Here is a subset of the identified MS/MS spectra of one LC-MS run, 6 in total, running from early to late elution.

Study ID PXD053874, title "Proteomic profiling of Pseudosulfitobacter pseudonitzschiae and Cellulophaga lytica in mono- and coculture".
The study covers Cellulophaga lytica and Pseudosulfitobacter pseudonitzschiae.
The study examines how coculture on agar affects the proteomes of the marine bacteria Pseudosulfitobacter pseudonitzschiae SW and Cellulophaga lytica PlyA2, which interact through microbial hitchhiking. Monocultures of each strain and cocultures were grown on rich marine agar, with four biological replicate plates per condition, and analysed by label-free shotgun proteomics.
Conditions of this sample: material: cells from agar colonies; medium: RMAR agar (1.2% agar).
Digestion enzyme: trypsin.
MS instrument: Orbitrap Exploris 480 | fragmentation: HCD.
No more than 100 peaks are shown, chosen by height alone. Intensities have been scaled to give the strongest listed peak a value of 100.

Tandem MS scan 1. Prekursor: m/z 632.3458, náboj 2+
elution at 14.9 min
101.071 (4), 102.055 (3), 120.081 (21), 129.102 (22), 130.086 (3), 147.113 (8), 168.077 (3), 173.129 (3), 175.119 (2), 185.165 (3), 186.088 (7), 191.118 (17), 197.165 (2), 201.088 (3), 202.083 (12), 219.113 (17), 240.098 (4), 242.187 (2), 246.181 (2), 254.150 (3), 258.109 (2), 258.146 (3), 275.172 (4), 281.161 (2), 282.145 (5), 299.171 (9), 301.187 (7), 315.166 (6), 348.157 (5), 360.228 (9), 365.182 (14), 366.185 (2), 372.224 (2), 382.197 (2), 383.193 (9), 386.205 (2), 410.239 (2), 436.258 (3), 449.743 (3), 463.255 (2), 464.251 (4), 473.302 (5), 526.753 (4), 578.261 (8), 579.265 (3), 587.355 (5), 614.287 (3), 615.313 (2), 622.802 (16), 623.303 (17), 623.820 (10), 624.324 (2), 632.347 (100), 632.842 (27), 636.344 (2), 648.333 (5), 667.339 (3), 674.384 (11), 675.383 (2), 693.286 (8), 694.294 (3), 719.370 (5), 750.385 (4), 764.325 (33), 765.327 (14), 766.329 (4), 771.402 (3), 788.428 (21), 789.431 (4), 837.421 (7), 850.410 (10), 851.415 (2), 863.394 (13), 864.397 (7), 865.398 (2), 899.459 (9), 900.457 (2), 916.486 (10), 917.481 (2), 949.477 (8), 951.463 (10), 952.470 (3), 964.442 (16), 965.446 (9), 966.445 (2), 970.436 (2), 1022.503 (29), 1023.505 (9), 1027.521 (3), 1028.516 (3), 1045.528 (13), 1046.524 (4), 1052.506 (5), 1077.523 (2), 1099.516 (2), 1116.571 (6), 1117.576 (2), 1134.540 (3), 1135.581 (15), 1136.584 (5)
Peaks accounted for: 175.119 y(1), 636.344 y(5), 750.385 y(6), 837.421 y(7), 951.463 y(8), 1022.503 y(9), 1135.581 y(10), 242.187 b(2), 410.239 b(4)-NH3, 623.820 prec-NH3++, 632.347 prec++, 624.324 prec-NH3++ isotope, 952.470 y(8) isotope, 1023.505 y(9) isotope, 1136.584 y(10) isotope
Plausible peptides:
#1 KLANSNYLNAR (fairly high)
Formula: C54H90N18O17
Monoisotopic mass: 1262.6731 Da
Cleavages seen: 7 of 10
Protein match: OmpA/MotB domain protein (Celly_0087, F0RFW2)
Position in protein: 59-69
Likely co-fragmented peptide: SNIVMAGQTGTGK (2+), giving 147.113 y(1), 202.083 b(2), 315.166 b(3), 648.333 y(7), 719.370 y(8), 850.410 y(9), 949.477 y(10)

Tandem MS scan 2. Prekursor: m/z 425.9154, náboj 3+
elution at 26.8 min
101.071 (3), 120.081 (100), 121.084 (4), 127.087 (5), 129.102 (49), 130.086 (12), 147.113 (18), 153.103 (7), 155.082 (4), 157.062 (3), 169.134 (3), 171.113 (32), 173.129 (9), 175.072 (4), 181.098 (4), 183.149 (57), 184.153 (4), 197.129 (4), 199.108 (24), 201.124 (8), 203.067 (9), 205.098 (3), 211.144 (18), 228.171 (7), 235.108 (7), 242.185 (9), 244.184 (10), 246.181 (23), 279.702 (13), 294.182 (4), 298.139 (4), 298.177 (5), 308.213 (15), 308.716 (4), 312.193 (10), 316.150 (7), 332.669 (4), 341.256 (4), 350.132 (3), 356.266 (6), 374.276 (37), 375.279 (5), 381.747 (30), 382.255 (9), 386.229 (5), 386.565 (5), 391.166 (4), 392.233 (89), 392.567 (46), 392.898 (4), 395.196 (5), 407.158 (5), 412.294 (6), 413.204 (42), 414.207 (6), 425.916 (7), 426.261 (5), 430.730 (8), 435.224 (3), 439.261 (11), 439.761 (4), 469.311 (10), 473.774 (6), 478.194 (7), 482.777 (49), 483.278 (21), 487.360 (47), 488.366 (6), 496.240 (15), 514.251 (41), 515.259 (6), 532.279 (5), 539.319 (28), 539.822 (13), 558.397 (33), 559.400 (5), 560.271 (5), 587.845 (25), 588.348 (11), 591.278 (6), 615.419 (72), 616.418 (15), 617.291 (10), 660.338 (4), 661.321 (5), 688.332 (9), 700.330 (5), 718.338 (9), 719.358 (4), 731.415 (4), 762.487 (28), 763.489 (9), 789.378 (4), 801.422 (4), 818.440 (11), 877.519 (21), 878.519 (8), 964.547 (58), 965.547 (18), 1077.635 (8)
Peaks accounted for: 147.113 y(1), 246.181 y(2), 374.276 y(3), 487.360 y(4), 244.184 y(4)++, 558.397 y(5), 279.702 y(5)++, 615.419 y(6), 308.213 y(6)++, 762.487 y(7), 381.747 y(7)++, 877.519 y(8), 439.261 y(8)++, 964.547 y(9), 482.777 y(9)++, 1077.635 y(10), 539.319 y(10)++, 587.845 y(11)++, 392.233 y(11)+++, 199.108 b(2), 312.193 b(3), 514.251 b(5), 661.321 b(6), 718.338 b(7), 789.378 b(8), 129.102 y(1)-H2O, 130.086 y(1)-NH3, 228.171 y(2)-H2O, 356.266 y(3)-H2O, 473.774 y(9)-H2O++, 181.098 b(2)-H2O, 294.182 b(3)-H2O, 496.240 b(5)-H2O, 700.330 b(7)-H2O, 171.113 a(2), 425.916 prec+++, 173.129 internal-IS-CO, 175.072 internal-SD-CO, 183.149 internal-PI-CO, 201.124 internal-IS, 203.067 internal-SD, 205.098 internal-FG, 211.144 internal-PI, 242.185 internal-IK, 298.139 internal-ISD-H2O, 298.177 internal-PIS, 316.150 internal-ISD, 341.256 internal-IKV, 350.132 internal-SDF, 407.158 internal-SDFG, 412.294 internal-AIKV, 413.204 internal-PISD, 560.271 internal-PISDF, 617.291 internal-PISDFG, 120.081 imm F, 121.084 imm F isotope, 184.153 internal-PI-CO isotope, 308.716 y(6)++ isotope, 375.279 y(3) isotope, 392.567 y(11)+++ isotope, 392.898 y(11)+++ 2nd isotope, 414.207 internal-PISD isotope, 439.761 y(8)++ isotope, 483.278 y(9)++ isotope, 488.366 y(4) isotope, 515.259 b(5) isotope, 539.822 y(10)++ isotope, 559.400 y(5) isotope, 588.348 y(11)++ isotope, 616.418 y(6) isotope, 763.489 y(7) isotope, 878.519 y(8) isotope, 965.547 y(9) isotope
Plausible peptides:
#1 TPISDFGAIKVK (high)
Formula: C59H98N14O17
Monoisotopic mass: 1274.7234 Da
Cleavages seen: 11 of 11
Protein match: Butyryl-CoA dehydrogenase (Celly_2543, F0RIL6)
Position in protein: 301-312

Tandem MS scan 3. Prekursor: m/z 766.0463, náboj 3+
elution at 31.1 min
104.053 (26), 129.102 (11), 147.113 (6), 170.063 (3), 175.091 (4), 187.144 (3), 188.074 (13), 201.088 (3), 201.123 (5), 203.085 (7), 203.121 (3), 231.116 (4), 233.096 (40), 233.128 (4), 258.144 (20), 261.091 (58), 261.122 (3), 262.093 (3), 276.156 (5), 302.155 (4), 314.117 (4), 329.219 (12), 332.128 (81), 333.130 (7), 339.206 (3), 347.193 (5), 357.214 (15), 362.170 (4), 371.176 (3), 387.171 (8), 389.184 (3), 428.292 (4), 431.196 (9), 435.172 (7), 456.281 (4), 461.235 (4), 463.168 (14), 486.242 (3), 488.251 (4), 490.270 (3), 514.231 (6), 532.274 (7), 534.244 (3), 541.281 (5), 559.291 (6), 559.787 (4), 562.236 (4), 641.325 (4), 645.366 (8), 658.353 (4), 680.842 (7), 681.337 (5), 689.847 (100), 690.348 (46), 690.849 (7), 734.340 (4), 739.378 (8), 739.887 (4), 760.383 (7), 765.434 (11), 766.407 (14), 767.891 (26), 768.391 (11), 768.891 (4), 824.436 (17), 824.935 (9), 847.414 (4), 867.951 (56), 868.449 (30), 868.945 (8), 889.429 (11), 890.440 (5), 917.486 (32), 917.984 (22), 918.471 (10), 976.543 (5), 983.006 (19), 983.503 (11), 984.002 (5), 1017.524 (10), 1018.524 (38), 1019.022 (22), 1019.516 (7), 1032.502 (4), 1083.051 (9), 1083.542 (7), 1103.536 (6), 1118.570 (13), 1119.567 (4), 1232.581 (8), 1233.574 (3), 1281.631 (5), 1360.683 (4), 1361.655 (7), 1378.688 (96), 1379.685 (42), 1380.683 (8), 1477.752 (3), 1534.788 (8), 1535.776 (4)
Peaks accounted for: 147.113 y(1), 276.156 y(2), 347.193 y(3), 461.235 y(4), 532.274 y(5), 760.383 y(7), 889.429 y(8), 1017.524 y(9), 1118.570 y(10), 1281.631 y(11), 641.325 y(11)++, 1378.688 y(12), 689.847 y(12)++, 1477.752 y(13), 739.378 y(13)++, 1534.788 y(14), 767.891 y(14)++, 824.436 y(15)++, 867.951 y(16)++, 917.486 y(17)++, 983.006 y(18)++, 1018.524 y(19)++, 1083.051 y(20)++, 261.091 b(2), 332.128 b(3), 463.168 b(4), 562.236 b(5), 129.102 y(1)-H2O, 258.144 y(2)-H2O, 1360.683 y(12)-H2O, 1361.655 y(12)-NH3, 680.842 y(12)-H2O++, 314.117 b(3)-H2O, 233.096 a(2), 435.172 a(4), 534.244 a(5), 175.091 internal-AM-CO, 201.088 internal-EA, 201.123 internal-SL, 203.085 internal-AM, 203.121 internal-MV-CO, 231.116 internal-MV, 233.128 internal-PY-CO, 261.122 internal-PY, 302.155 internal-AMV, 357.214 internal-VSLG, 362.170 internal-PYT, 389.184 internal-AMVS, 431.196 internal-EAMV, 490.270 internal-PYTK, 734.340 internal-PYTKED, 104.053 imm M, 262.093 b(2) isotope, 333.130 b(3) isotope, 681.337 y(12)-H2O++ isotope, 690.348 y(12)++ isotope, 690.849 y(12)++ 2nd isotope, 739.887 y(13)++ isotope, 768.391 y(14)++ isotope, 768.891 y(14)++ 2nd isotope, 824.935 y(15)++ isotope, 868.449 y(16)++ isotope, 868.945 y(16)++ 2nd isotope, 890.440 y(8) isotope, 917.984 y(17)++ isotope, 983.503 y(18)++ isotope, 984.002 y(18)++ 2nd isotope, 1019.022 y(19)++ isotope, 1019.516 y(19)++ 2nd isotope, 1119.567 y(10) isotope, 1379.685 y(12) isotope, 1380.683 y(12) 2nd isotope
Plausible peptides:
#1 MEAMVSLGVPYTKEDIANAEK (high)
Formula: C99H162N24O34S2
Monoisotopic mass: 2295.1127 Da
Cleavages seen: 19 of 20
Protein match: cytochrome-c oxidase (Celly_2050, F0RE97)
Position in protein: 641-661

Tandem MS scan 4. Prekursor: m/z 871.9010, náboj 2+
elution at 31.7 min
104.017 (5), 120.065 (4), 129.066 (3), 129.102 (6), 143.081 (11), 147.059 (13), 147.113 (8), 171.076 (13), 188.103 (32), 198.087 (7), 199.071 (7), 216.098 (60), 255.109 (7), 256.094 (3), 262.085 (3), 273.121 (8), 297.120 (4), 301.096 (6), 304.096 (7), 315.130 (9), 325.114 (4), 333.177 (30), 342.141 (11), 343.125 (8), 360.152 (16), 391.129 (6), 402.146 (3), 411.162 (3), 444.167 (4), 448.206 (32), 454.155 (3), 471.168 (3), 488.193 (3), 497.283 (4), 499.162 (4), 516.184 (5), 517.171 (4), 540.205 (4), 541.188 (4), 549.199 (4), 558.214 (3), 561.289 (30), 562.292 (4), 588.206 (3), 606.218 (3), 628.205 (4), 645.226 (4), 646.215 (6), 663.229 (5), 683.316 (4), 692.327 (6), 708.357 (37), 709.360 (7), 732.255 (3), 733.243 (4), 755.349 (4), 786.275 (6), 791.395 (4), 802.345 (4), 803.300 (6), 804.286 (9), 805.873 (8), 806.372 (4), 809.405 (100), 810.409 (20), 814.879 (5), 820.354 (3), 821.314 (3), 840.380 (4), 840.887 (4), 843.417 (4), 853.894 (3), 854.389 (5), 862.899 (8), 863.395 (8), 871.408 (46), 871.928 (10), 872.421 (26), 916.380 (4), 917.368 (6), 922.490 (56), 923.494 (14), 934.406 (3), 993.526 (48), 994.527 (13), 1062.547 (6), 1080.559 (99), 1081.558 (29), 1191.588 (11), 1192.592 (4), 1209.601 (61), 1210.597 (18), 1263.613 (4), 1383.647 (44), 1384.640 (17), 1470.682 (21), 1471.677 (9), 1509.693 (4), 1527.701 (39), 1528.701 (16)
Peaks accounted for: 147.113 y(1), 333.177 y(3), 448.206 y(4), 561.289 y(5), 708.357 y(6), 809.405 y(7), 922.490 y(8), 993.526 y(9), 1080.559 y(10), 1209.601 y(11), 1383.647 y(12), 692.327 y(12)++, 1470.682 y(13), 1527.701 y(14), 814.879 y(15)++, 216.098 b(2), 273.121 b(3), 360.152 b(4), 821.314 b(8), 129.102 y(1)-H2O, 791.395 y(7)-H2O, 1062.547 y(10)-H2O, 1191.588 y(11)-H2O, 683.316 y(12)-H2O++, 1509.693 y(14)-H2O, 755.349 y(14)-H2O++, 805.873 y(15)-H2O++, 198.087 b(2)-H2O, 199.071 b(2)-NH3, 255.109 b(3)-H2O, 256.094 b(3)-NH3, 342.141 b(4)-H2O, 343.125 b(4)-NH3, 516.184 b(5)-H2O, 517.171 b(5)-NH3, 645.226 b(6)-H2O, 646.215 b(6)-NH3, 732.255 b(7)-H2O, 733.243 b(7)-NH3, 803.300 b(8)-H2O, 804.286 b(8)-NH3, 916.380 b(9)-H2O, 917.368 b(9)-NH3, 188.103 a(2), 862.899 prec-H2O++, 262.085 internal-SC[+71.0371], 304.096 internal-C[+71.0371]E, 391.129 internal-SC[+71.0371]E, 562.292 y(5) isotope, 709.360 y(6) isotope, 806.372 y(15)-H2O++ isotope, 810.409 y(7) isotope, 863.395 prec-H2O++ isotope, 923.494 y(8) isotope, 994.527 y(9) isotope, 1081.558 y(10) isotope, 1192.592 y(11)-H2O isotope, 1210.597 y(11) isotope, 1384.640 y(12) isotope, 1471.677 y(13) isotope, 1528.701 y(14) isotope
Plausible peptides:
#1 NTGSC[+71.0371]ESAITFLDGEK (fairly high)
Protein match: Citrate synthase (Celly_2176, F0RF22)
Position in protein: 48-63

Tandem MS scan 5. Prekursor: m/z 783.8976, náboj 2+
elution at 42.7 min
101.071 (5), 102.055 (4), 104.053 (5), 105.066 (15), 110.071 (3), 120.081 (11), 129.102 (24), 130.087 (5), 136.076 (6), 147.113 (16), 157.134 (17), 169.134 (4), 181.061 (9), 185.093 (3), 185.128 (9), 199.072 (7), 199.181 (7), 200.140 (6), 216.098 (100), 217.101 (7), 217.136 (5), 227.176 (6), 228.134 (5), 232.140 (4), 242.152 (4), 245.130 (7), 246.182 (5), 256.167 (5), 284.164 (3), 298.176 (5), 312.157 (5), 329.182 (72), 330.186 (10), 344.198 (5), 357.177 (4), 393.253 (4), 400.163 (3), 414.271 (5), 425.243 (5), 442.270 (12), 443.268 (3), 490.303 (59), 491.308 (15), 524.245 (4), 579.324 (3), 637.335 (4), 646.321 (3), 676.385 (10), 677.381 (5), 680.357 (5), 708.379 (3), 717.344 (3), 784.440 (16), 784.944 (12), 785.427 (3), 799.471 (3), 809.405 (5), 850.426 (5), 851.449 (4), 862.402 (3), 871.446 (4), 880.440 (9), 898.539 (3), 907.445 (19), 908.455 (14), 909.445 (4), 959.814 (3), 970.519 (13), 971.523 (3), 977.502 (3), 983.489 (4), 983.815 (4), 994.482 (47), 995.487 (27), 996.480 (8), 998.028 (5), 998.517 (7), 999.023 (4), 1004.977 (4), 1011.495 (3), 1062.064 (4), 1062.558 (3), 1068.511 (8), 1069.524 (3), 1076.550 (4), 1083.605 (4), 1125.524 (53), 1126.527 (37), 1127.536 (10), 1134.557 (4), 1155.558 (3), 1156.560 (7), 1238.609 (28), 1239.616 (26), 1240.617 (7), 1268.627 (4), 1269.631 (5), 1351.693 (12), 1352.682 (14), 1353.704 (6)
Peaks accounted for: 147.113 y(1), 246.182 y(2), 393.253 y(3), 490.303 y(4), 676.385 y(5), 850.426 y(6), 907.445 y(7), 994.482 y(8), 1125.524 y(9), 1238.609 y(10), 1351.693 y(11), 216.098 b(2), 329.182 b(3), 442.270 b(4), 129.102 y(1)-H2O, 130.087 y(1)-NH3, 199.072 b(2)-NH3, 312.157 b(3)-NH3, 425.243 b(4)-NH3, 414.271 a(4), 199.181 internal-LL-CO, 217.136 internal-PF-CO, 227.176 internal-LL, 242.152 internal-QL, 245.130 internal-PF, 344.198 internal-PFV, 101.071 imm Q, 104.053 imm M, 120.081 imm F, 217.101 b(2) isotope, 330.186 b(3) isotope, 491.308 y(4) isotope, 908.455 y(7) isotope, 995.487 y(8) isotope, 1126.527 y(9) isotope, 1127.536 y(9) 2nd isotope, 1239.616 y(10) isotope, 1240.617 y(10) 2nd isotope
Plausible peptides:
#1 SQLLMSGC[+71.0371]WPFVK (fairly high)
Protein match: Na(+)-translocating NADH-quinone reductase subunit A (nqrA, F0RB65)
Position in protein: 121-133

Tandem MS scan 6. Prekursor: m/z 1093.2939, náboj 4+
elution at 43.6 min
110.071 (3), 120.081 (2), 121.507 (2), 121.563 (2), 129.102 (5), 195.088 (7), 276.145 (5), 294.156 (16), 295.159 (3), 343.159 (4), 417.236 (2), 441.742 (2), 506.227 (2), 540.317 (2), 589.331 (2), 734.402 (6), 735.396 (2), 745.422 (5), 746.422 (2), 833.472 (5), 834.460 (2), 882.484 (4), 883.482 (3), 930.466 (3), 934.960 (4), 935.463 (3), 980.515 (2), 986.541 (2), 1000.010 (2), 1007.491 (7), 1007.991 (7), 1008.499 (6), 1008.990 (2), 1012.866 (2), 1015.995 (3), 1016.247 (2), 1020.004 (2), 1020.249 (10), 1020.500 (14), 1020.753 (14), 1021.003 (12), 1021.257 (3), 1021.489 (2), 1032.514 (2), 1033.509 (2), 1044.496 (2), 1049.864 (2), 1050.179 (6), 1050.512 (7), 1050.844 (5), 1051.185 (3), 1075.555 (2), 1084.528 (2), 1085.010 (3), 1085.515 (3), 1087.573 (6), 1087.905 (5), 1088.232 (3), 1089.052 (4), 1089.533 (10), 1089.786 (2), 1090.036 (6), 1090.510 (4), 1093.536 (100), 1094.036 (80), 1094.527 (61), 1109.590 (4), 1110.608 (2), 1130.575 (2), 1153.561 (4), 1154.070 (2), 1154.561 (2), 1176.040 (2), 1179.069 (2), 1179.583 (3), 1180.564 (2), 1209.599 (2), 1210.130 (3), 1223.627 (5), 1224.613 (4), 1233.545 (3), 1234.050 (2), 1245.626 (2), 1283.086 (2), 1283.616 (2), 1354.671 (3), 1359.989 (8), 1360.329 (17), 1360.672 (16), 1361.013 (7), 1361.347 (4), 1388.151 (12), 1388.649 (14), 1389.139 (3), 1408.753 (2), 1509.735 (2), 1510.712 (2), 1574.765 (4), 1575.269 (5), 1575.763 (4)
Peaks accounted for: 589.331 y(6), 745.422 y(8), 882.484 y(9), 441.742 y(9)++, 1109.590 y(11), 1007.491 y(19)++, 1209.599 y(22)++, 1049.864 y(29)+++, 1020.004 y(37)++++, 195.088 b(2), 294.156 b(3), 734.402 b(7), 833.472 b(8), 417.236 b(8)++, 1223.627 b(11), 1179.069 b(21)++, 129.102 y(1)-H2O, 276.145 b(3)-H2O, 1089.052 prec-NH3++++, 343.159 internal-GVGE, 540.317 internal-PPFVV, 110.071 imm H, 120.081 imm F, 295.159 b(3) isotope, 746.422 y(8) isotope, 883.482 y(9) isotope, 1007.991 y(19)++ isotope, 1008.499 y(19)++ 2nd isotope
Plausible peptides:
#1 HGVPPFVVFQDPSIDDMALKYPTSMEDMLNIHGVGEGKAK (fairly high)
Formula: C195H301N49O59S3
Monoisotopic mass: 4369.1221 Da
Cleavages seen: 11 of 39
Protein match: DNA helicase RecQ (Celly_0030, F0RFC3)
Position in protein: 557-596